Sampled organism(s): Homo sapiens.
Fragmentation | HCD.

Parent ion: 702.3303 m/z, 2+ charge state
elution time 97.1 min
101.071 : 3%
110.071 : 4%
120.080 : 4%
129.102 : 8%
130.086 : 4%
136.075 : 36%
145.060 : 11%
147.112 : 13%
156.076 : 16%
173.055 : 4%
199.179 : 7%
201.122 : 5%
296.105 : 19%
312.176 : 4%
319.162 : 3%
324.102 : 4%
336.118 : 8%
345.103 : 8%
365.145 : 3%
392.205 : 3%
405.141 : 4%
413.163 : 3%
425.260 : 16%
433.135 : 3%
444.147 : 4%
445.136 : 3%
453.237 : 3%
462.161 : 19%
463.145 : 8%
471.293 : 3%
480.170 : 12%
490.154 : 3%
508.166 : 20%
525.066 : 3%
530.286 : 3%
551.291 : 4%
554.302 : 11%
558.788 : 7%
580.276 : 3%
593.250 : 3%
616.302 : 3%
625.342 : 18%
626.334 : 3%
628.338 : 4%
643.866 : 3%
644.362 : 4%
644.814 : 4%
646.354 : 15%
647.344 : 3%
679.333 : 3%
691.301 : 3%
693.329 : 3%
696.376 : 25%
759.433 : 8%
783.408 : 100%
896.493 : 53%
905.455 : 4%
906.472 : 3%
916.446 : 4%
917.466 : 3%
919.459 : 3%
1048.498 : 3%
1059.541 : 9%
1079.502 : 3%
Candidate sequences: {"DGN[Deamidated]GYISAAELRH": 0.99}
Formula: C59H90N18O22
Calculated mass: 1402.6477 Da
Precursor mass error: -1.2 ppm
Matched intensity: 65%
Backbone bonds with an ion: 12 of 12
Fragment assignments:
101.071 : 3% [unassigned]
110.071 : 4% [Imm-H]
120.080 : 4% [unassigned]
129.102 : 8% [unassigned]
130.086 : 4% [unassigned]
136.075 : 36% [Imm-Y]
145.060 : 11% [a2]
147.112 : 13% [unassigned]
156.076 : 16% [y1]
173.055 : 4% [b2]
199.179 : 7% [unassigned]
201.122 : 5% [internal-IS]
296.105 : 19% [unassigned]
312.176 : 4% [y2]
319.162 : 3% [unassigned]
324.102 : 4% [unassigned]
336.118 : 8% [internal-N[Deamidated]GY]
345.103 : 8% [b4]
365.145 : 3% [unassigned]
392.205 : 3% [y7²⁺]
405.141 : 4% [unassigned]
413.163 : 3% [unassigned]
425.260 : 16% [y3]
433.135 : 3% [unassigned]
444.147 : 4% [unassigned]
445.136 : 3% [unassigned]
453.237 : 3% [unassigned]
462.161 : 19% [unassigned]
463.145 : 8% [unassigned]
471.293 : 3% [unassigned]
480.170 : 12% [a5]
490.154 : 3% [b5-H2O]
508.166 : 20% [b5]
525.066 : 3% [unassigned]
530.286 : 3% [y9²⁺]
551.291 : 4% [unassigned]
554.302 : 11% [y4]
558.788 : 7% [y10²⁺]
580.276 : 3% [unassigned]
593.250 : 3% [unassigned]
616.302 : 3% [y11²⁺]
625.342 : 18% [y5]
626.334 : 3% [unassigned]
628.338 : 4% [unassigned]
643.866 : 3% [unassigned]
644.362 : 4% [unassigned]
644.814 : 4% [y12²⁺]
646.354 : 15% [unassigned]
647.344 : 3% [unassigned]
679.333 : 3% [unassigned]
691.301 : 3% [unassigned]
693.329 : 3% [precursor-H2O²⁺]
696.376 : 25% [y6]
759.433 : 8% [unassigned]
783.408 : 100% [y7]
896.493 : 53% [y8]
905.455 : 4% [unassigned]
906.472 : 3% [unassigned]
916.446 : 4% [unassigned]
917.466 : 3% [unassigned]
919.459 : 3% [unassigned]
1048.498 : 3% [unassigned]
1059.541 : 9% [unassigned]
1079.502 : 3% [unassigned]